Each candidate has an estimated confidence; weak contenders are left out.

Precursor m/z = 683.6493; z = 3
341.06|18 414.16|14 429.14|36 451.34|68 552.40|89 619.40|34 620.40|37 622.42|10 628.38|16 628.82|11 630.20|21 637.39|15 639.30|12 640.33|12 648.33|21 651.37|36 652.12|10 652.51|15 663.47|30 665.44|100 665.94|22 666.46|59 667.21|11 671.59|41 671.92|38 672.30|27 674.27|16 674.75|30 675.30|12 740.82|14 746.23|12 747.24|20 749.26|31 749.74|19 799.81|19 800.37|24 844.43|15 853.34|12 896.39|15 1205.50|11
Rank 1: (ac)-SGASSSEQNNNSYETK(tmtpro)
Confidence: 99%
Chemical formula: C76[13C]7H130N22[15N]2O36; Precursor mass error: +0.3 ppm; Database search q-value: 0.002; Protein match: 6-phosphofructo-2-kinase/fructose-2,6-bisphosphatase 2 (PFKFB2, O60825); Precursor neutral mass: 2047.926 Da; Order not shown by the fragments: S1-A3, S5-E7, N9-S12, Y13-E14
Interpreted peaks:
451.34,y1
552.40,y2
844.43,y4
637.39,y8(2+)
853.34,y12(2+)
896.39,y13(2+)
648.33,b7
1205.50,b12
749.26,b14(2+)
799.81,b15(2+)
628.38,y8-H2O(2+)
414.16,b5-H2O
630.20,b7-H2O

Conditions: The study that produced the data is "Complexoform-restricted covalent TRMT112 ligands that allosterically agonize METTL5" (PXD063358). Organism: Homo sapiens. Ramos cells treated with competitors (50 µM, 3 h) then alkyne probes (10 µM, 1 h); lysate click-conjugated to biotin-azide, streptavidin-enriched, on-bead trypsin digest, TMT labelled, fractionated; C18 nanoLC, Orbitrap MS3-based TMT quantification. For digestion, trypsin was used. Tandem mass spectra were obtained by CID. MS2 resolution: low (0.5 m/z tolerance).